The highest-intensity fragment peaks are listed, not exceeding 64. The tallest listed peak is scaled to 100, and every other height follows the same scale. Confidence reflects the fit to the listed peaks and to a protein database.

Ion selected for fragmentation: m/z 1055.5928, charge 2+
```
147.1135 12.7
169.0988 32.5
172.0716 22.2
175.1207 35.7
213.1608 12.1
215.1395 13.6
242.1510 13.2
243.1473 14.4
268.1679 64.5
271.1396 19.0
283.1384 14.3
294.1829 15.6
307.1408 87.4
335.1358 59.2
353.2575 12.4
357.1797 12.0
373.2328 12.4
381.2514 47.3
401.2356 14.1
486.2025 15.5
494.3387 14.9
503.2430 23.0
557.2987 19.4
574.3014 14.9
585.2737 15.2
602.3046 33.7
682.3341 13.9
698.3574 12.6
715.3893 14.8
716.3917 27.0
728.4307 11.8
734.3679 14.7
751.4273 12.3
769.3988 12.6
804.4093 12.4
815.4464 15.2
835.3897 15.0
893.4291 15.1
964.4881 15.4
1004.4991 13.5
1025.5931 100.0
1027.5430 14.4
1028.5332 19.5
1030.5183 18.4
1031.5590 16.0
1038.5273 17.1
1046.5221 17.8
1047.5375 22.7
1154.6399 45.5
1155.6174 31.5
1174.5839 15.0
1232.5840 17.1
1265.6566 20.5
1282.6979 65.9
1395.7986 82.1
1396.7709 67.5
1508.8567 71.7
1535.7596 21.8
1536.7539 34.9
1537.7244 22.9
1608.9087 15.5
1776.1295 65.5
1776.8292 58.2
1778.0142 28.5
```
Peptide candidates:
1) [+57.0215]-NYPAVIIQEPLVLTEPTR: toss-up, 45%
2) something unlisted: toss-up, 55%
Peak labels:
| m/z | ion |
|---|---|
| 169.0988 | int. PA |
| 172.0716 | b(1) |
| 175.1207 | y(1) |
| 213.1608 | int. VI |
| 215.1395 | int. LT |
| 242.1510 | int. IQ |
| 268.1679 | int. PAV |
| 307.1408 | a(2) |
| 335.1358 | b(2) |
| 381.2514 | int. PAVI |
| 486.2025 | b(4)-NH3 |
| 574.3014 | a(5) |
| 585.2737 | b(5)-NH3 |
| 602.3046 | b(5) |
| 698.3574 | b(6)-NH3 |
| 715.3893 | b(6) |
| 716.3917 | y(6) |
| 815.4464 | y(7) |
| 1025.5931 | y(9) |
| 1154.6399 | y(10) |
| 1265.6566 | y(11)-NH3 |
| 1282.6979 | y(11) |
| 1395.7986 | y(12) |
| 1508.8567 | y(13) |
| 1608.9087 | b(14) |

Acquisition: The origin of the sample is Homo sapiens. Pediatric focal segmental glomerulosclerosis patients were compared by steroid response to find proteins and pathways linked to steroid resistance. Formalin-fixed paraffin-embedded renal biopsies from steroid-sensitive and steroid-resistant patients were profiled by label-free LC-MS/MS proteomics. Sample conditions: material: kidney biopsy, formalin-fixed paraffin-embedded; clinical group: focal segmental glomerulosclerosis (children). Enzymatic digestion was performed using trypsin. Spectra were recorded on Q Exactive HF using HCD fragmentation.